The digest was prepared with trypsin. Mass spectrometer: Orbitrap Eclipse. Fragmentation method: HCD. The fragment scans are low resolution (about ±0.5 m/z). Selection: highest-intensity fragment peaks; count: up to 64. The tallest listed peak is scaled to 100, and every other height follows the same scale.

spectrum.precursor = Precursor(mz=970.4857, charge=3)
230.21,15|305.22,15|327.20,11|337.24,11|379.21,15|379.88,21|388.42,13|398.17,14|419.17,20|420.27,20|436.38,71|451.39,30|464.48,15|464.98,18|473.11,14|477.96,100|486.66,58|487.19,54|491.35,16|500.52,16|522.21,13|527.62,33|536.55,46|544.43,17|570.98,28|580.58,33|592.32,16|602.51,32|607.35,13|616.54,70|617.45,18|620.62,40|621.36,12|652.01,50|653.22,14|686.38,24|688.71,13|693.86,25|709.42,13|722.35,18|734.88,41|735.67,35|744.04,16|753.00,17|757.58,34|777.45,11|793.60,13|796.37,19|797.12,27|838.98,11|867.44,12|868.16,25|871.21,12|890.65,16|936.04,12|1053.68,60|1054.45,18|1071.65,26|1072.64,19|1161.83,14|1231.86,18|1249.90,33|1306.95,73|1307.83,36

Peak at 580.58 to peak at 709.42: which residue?
A difference of 128.84 is observed; it matches glutamate (E), residue mass 129.04.

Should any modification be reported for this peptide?
Yes, a TMTpro tag on the N-terminus, carbamidomethylation on C8 and a TMTpro tag on K22.

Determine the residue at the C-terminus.
It is lysine (K).

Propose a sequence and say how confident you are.
[+304.2071]-DAEHNTVC[+57.0215]ATTVGPVGEASEEK[+304.2071]
P(correct): 99%

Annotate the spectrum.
[(436.38, "b_5^2+"), (451.39, "y_1"), (487.19, "b_6^2+"), (491.35, "b_2"), (536.55, "b_7^2+"), (580.58, "y_2"), (602.51, "b_3-H2O"), (616.54, "b_8^2+"), (620.62, "b_3"), (652.01, "b_9^2+"), (709.42, "y_3"), (744.04, "b_11-H2O^2+"), (753.00, "b_11^2+"), (757.58, "b_4"), (793.60, "b_12-H2O^2+"), (867.44, "y_5"), (1053.68, "y_7"), (1071.65, "b_7"), (1072.64, "b_7 13C"), (1231.86, "b_8 or y_9-H2O"), (1249.90, "y_9"), (1306.95, "y_10"), (1307.83, "y_10 13C")]

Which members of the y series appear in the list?
y1, y2, y3, y5, y7, y9 and y10.

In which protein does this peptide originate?
Protein SON (Son, Q9QX47), residues 1573 to 1594.

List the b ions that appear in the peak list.
b2, b3, b4, b5, b6, b7, b8, b9 and b11.